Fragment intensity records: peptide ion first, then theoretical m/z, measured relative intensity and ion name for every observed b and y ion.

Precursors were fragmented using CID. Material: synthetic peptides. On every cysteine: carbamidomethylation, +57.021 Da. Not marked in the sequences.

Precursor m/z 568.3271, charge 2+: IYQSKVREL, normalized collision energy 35
<pre>
258.661, 1 <y4++>;
261.145, 1 <y2>;
277.155, 14 <b2>;
322.708, 1 <y5++>;
360.208, 1 <b6++>;
366.224, 1 <y6++>;
405.213, 11 <b3>;
417.246, 25 <y3>;
430.253, 28 <y7++>;
438.259, 9 <b7++>;
492.245, 5 <b4>;
502.780, 32 <b8++>;
511.785, 100 <y8++>;
516.314, 39 <y4>;
620.340, 5 <b5>;
644.409, 18 <y5>;
719.409, 9 <b6>;
731.441, 55 <y6>;
859.500, 41 <y7>;
875.510, 3 <b7>;
1004.552, 1 <b8>;
1022.563, 3 <y8>
</pre>

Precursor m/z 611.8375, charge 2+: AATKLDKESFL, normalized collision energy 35
<pre>
243.158, 1 <b5++>;
244.129, 10 <b3>;
279.170, 23 <y2>;
312.174, 1 <y5++>;
366.202, 3 <y3>;
369.687, 1 <y6++>;
372.224, 8 <b4>;
426.229, 2 <y7++>;
429.240, 9 <b8++>;
472.756, 12 <b9++>;
485.308, 35 <b5>;
490.277, 32 <y8++>;
495.245, 5 <y4>;
540.800, 86 <y9++>;
546.290, 67 <b10++>;
576.319, 25 <y10++>;
600.335, 47 <b6>;
623.340, 25 <y5>;
728.430, 20 <b7>;
738.367, 68 <y6>;
851.451, 100 <y7>;
857.473, 26 <b8>;
944.505, 34 <b9>;
979.546, 16 <y8>;
1080.594, 11 <y9>;
1091.573, 7 <b10>;
1151.631, 1 <y10>
</pre>

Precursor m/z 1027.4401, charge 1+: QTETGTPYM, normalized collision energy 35
<pre>
313.122, 5 <y2>;
359.156, 2 <b3>;
410.174, 100 <y3>;
460.204, 5 <b4>;
511.222, 16 <y4>;
517.225, 4 <b5>;
568.244, 6 <y5>;
618.273, 69 <b6>;
669.291, 24 <y6>;
715.326, 2 <b7>;
798.334, 20 <y7>;
878.389, 60 <b8>;
899.382, 3 <y8>
</pre>

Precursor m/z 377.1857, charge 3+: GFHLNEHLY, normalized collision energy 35
<pre>
171.582, 1 <b3++>;
182.081, 48 <y1>;
205.097, 5 <b2>;
228.124, 2 <b4++>;
281.137, 2 <y4++>;
285.145, 13 <b5++>;
295.165, 17 <y2>;
338.158, 7 <y5++>;
342.156, 11 <b3>;
349.666, 4 <b6++>;
394.701, 12 <y6++>;
418.196, 61 <b7++>;
432.224, 14 <y3>;
455.240, 20 <b4>;
463.230, 97 <y7++>;
474.738, 100 <b8++>;
536.764, 37 <y8++>;
561.267, 38 <y4>;
569.283, 4 <b5>;
675.310, 4 <y5>;
698.326, 1 <b6>;
788.394, 1 <y6>;
835.385, 3 <b7>
</pre>

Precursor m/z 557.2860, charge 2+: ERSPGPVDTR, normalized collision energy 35
<pre>
175.119, 4 <y1>;
264.132, 1 <b5++>;
276.167, 81 <y2>;
286.151, 10 <b2>;
294.161, 1 <y5++>;
322.672, 1 <y6++>;
362.193, 1 <b7++>;
371.198, 5 <y7++>;
373.183, 9 <b3>;
391.194, 4 <y3>;
414.714, 1 <y8++>;
419.706, 1 <b8++>;
470.230, 4 <b9++>;
470.236, 4 <b4>;
490.262, 1 <y4>;
492.765, 82 <y9++>;
527.257, 4 <b5>;
587.315, 4 <y5>;
624.310, 1 <b6>;
644.336, 8 <y6>;
723.378, 7 <b7>;
741.389, 25 <y7>;
828.421, 19 <y8>;
838.405, 100 <b8>;
939.453, 5 <b9>;
984.522, 1 <y9>
</pre>

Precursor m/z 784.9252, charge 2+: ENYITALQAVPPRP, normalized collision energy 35
<pre>
244.093, 1 <b2>;
272.172, 1 <y2>;
369.224, 5 <y3>;
407.156, 1 <b3>;
439.266, 1 <y8++>;
466.277, 100 <y4>;
520.240, 1 <b4>;
525.309, 1 <y10++>;
565.346, 4 <y5>;
621.288, 1 <b5>;
636.383, 2 <y6>;
663.382, 1 <y12++>;
692.325, 1 <b6>;
727.394, 2 <b13++>;
764.441, 3 <y7>;
805.409, 1 <b7>;
877.525, 1 <y8>;
933.468, 1 <b8>;
948.562, 1 <y9>;
1004.505, 5 <b9>;
1049.610, 2 <y10>;
1103.573, 73 <b10>;
1162.694, 1 <y11>;
1200.626, 1 <b11>;
1297.679, 1 <b12>;
1325.758, 1 <y12>;
1439.801, 1 <y13>;
1453.780, 1 <b13>
</pre>

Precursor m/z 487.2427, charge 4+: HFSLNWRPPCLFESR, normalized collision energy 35
<pre>
143.071, 1 <b2++>;
175.119, 2 <y1>;
196.100, 1 <y3++>;
243.129, 9 <b4++>;
262.151, 14 <y2>;
269.635, 35 <y4++>;
300.150, 14 <b5++>;
314.496, 1 <b7+++>;
326.177, 9 <y5++>;
372.167, 8 <b3>;
379.198, 2 <b9+++>;
391.194, 53 <y3>;
393.190, 6 <b6++>;
406.192, 2 <y6++>;
432.542, 35 <b10+++>;
449.892, 6 <y10+++>;
470.236, 54 <b11+++>;
471.241, 11 <b7++>;
485.251, 1 <b4>;
487.907, 1 <y11+++>;
503.245, 11 <y8++>;
519.767, 26 <b8++>;
538.262, 77 <y4>;
562.273, 2 <b13+++>;
568.293, 6 <b9++>;
581.295, 26 <y9++>;
591.284, 3 <b14+++>;
599.294, 25 <b5>;
603.635, 5 <y14+++>;
648.309, 90 <b10++>;
651.346, 25 <y5>;
674.335, 44 <y10++>;
704.851, 100 <b11++>;
731.356, 10 <y11++>;
778.385, 4 <b12++>;
811.377, 1 <y6>;
831.414, 1 <y13++>;
842.906, 3 <b13++>;
886.422, 1 <b14++>;
908.429, 1 <y7>;
941.474, 1 <b7>;
1005.482, 1 <y8>
</pre>

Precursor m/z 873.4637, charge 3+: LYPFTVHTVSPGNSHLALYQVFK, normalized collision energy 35
<pre>
261.158, 1 <y4++>;
277.155, 3 <b2>;
294.181, 3 <y2>;
374.207, 2 <b3>;
393.250, 3 <y3>;
399.231, 3 <y6++>;
480.253, 2 <b8++>;
491.292, 1 <y8++>;
521.276, 4 <b4>;
521.308, 4 <y4>;
559.821, 4 <y9++>;
573.303, 2 <b10++>;
603.338, 2 <y10++>;
621.830, 1 <b11++>;
622.324, 5 <b5>;
650.340, 5 <b12++>;
660.359, 3 <y11++>;
684.372, 9 <y5>;
707.362, 2 <b13++>;
721.392, 12 <b6>;
737.396, 34 <y13++>;
780.912, 22 <y14++>;
797.456, 18 <y6>;
819.407, 20 <b15++>;
830.446, 29 <y15++>;
858.451, 21 <b7>;
868.493, 1 <y7>;
880.970, 8 <y16++>;
911.468, 9 <b17++>;
949.500, 47 <y17++>;
959.499, 9 <b8>;
968.010, 6 <b18++>;
981.577, 19 <y8>;
999.034, 12 <y18++>;
1049.542, 23 <b19++>;
1049.558, 23 <y19++>;
1058.567, 9 <b9>;
1118.636, 7 <y9>;
1123.092, 11 <y20++>;
1145.599, 14 <b10>;
1163.105, 22 <b21++>;
1171.618, 100 <y21++>;
1205.668, 3 <y10>;
1242.652, 3 <b11>;
1299.673, 1 <b12>;
1319.711, 1 <y11>;
1376.732, 1 <y12>;
1413.716, 3 <b13>;
1473.785, 5 <y13>;
1500.748, 2 <b14>;
1560.817, 4 <y14>;
1659.885, 1 <y15>;
1760.933, 1 <y16>
</pre>

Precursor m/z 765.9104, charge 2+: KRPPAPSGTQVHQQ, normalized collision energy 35
<pre>
275.135, 13 <y2>;
285.203, 2 <b2>;
382.256, 5 <b3>;
396.230, 3 <b8++>;
399.199, 6 <y7++>;
412.194, 3 <y3>;
479.309, 2 <b4>;
491.241, 5 <y9++>;
510.783, 6 <b10++>;
511.262, 9 <y4>;
550.346, 4 <b5>;
560.317, 6 <b11++>;
575.286, 5 <y11++>;
623.812, 9 <y12++>;
628.847, 17 <b12++>;
639.321, 6 <y5>;
647.399, 7 <b6>;
692.876, 100 <b13++>;
701.863, 43 <y13++>;
734.431, 54 <b7>;
740.369, 19 <y6>;
791.452, 13 <b8>;
797.390, 5 <y7>;
884.422, 20 <y8>;
892.500, 11 <b9>;
981.475, 7 <y9>;
1020.559, 10 <b10>;
1052.512, 8 <y10>;
1119.627, 1 <b11>;
1149.565, 3 <y11>;
1246.617, 9 <y12>;
1256.686, 30 <b12>;
1384.744, 42 <b13>;
1402.719, 2 <y13>
</pre>

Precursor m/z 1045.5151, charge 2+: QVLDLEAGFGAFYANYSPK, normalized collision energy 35
<pre>
331.198, 9 <y3>;
341.218, 2 <b3>;
456.245, 5 <b4>;
494.261, 4 <y4>;
559.269, 1 <y10++>;
569.329, 5 <b5>;
608.304, 18 <y5>;
661.314, 1 <y12++>;
679.341, 23 <y6>;
698.372, 10 <b6>;
761.354, 2 <y14++>;
769.409, 18 <b7>;
817.896, 2 <y15++>;
826.430, 9 <b8>;
842.404, 38 <y7>;
875.410, 1 <y16++>;
931.952, 10 <y17++>;
973.499, 34 <b9>;
981.486, 2 <y18++>;
989.473, 46 <y8>;
1030.520, 8 <b10>;
1060.510, 20 <y9>;
1101.557, 17 <b11>;
1117.531, 100 <y10>;
1248.626, 11 <b12>;
1264.600, 33 <y11>;
1321.621, 76 <y12>;
1392.658, 53 <y13>;
1411.689, 8 <b13>;
1482.726, 8 <b14>;
1521.701, 23 <y14>;
1596.769, 4 <b15>;
1634.785, 7 <y15>;
1749.812, 7 <y16>;
1759.833, 9 <b16>;
1846.865, 7 <b17>;
1862.896, 3 <y17>;
1943.917, 1 <b18>
</pre>

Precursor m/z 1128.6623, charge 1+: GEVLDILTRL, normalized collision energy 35
<pre>
389.251, 2 <y3>;
399.224, 2 <b4>;
502.335, 24 <y4>;
514.251, 4 <b5>;
615.419, 100 <y5>;
627.335, 7 <b6>;
730.446, 6 <y6>;
740.419, 4 <b7>;
841.467, 2 <b8>;
843.530, 2 <y7>;
942.598, 48 <y8>;
997.568, 24 <b9>;
1071.641, 1 <y9>
</pre>

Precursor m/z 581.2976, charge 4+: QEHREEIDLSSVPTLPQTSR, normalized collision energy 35
<pre>
175.119, 2 <y1>;
182.103, 1 <y3++>;
198.087, 1 <b3++>;
227.442, 2 <b5+++>;
246.132, 2 <y4++>;
258.108, 1 <b2>;
262.151, 3 <y2>;
270.456, 1 <b6+++>;
276.138, 2 <b4++>;
294.659, 50 <y5++>;
308.151, 1 <b7+++>;
340.659, 1 <b5++>;
346.493, 1 <b8+++>;
351.201, 6 <y6++>;
363.199, 5 <y3>;
384.188, 1 <b9+++>;
395.167, 2 <b3>;
401.725, 2 <y7++>;
413.198, 2 <b10+++>;
442.209, 30 <b11+++>;
450.251, 77 <y8++>;
461.723, 2 <b7++>;
475.232, 10 <b12+++>;
499.785, 3 <y9++>;
507.583, 7 <b13+++>;
519.236, 9 <b8++>;
541.265, 11 <b14+++>;
543.301, 5 <y10++>;
551.268, 4 <b4>;
575.778, 8 <b9++>;
578.960, 1 <b15+++>;
586.817, 1 <y11++>;
588.310, 100 <y5>;
611.311, 2 <b16+++>;
619.294, 5 <b10++>;
643.341, 2 <y17+++>;
643.359, 2 <y12++>;
653.997, 21 <b17+++>;
662.810, 21 <b11++>;
680.311, 5 <b5>;
687.680, 5 <b18+++>;
689.027, 5 <y18+++>;
701.394, 7 <y6>;
712.344, 53 <b12++>;
716.690, 3 <b19+++>;
757.415, 8 <y14++>;
760.871, 2 <b13++>;
802.442, 44 <y7>;
809.354, 2 <b6>;
811.394, 34 <b14++>;
867.936, 46 <b15++>;
886.457, 2 <y16++>;
899.495, 17 <y8>;
916.463, 1 <b16++>;
922.438, 1 <b7>;
964.508, 1 <y17++>;
980.492, 1 <b17++>;
998.563, 1 <y9>;
1031.016, 1 <b18++>;
1033.037, 1 <y18++>;
1037.465, 1 <b8>;
1074.532, 1 <b19++>;
1085.595, 1 <y10>;
1150.549, 1 <b9>;
1423.681, 1 <b12>
</pre>

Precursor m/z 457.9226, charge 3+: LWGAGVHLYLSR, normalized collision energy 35
<pre>
131.579, 1 <y2++>;
175.119, 1 <y1>;
188.121, 2 <y3++>;
262.151, 1 <y2>;
269.653, 1 <y4++>;
300.171, 100 <b2>;
326.195, 1 <y5++>;
357.192, 4 <b3>;
361.193, 5 <b7++>;
375.235, 3 <y3>;
394.724, 10 <y6++>;
417.735, 4 <b8++>;
428.229, 3 <b4>;
444.259, 2 <y7++>;
485.251, 1 <b5>;
499.266, 1 <b9++>;
508.288, 9 <y9++>;
555.808, 1 <b10++>;
584.319, 1 <b6>;
599.324, 1 <b11++>;
629.838, 94 <y11++>;
651.382, 8 <y5>;
721.378, 1 <b7>;
788.441, 6 <y6>;
834.462, 1 <b8>;
887.510, 1 <y7>;
944.531, 1 <y8>;
997.525, 1 <b9>;
1072.590, 1 <y10>
</pre>

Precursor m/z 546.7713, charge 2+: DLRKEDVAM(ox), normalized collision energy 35
<pre>
166.053, 10 <y1>;
229.118, 1 <b2>;
237.090, 12 <y2>;
321.682, 1 <b5++>;
336.159, 5 <y3>;
354.665, 1 <y6++>;
379.196, 1 <b6++>;
385.219, 3 <b3>;
428.730, 5 <b7++>;
432.716, 5 <y7++>;
451.186, 1 <y4>;
464.248, 20 <b8++>;
489.258, 100 <y8++>;
513.314, 4 <b4>;
580.228, 1 <y5>;
642.357, 5 <b5>;
708.323, 2 <y6>;
757.384, 17 <b6>;
856.452, 19 <b7>;
864.424, 1 <y7>;
927.489, 27 <b8>;
977.508, 1 <y8>
</pre>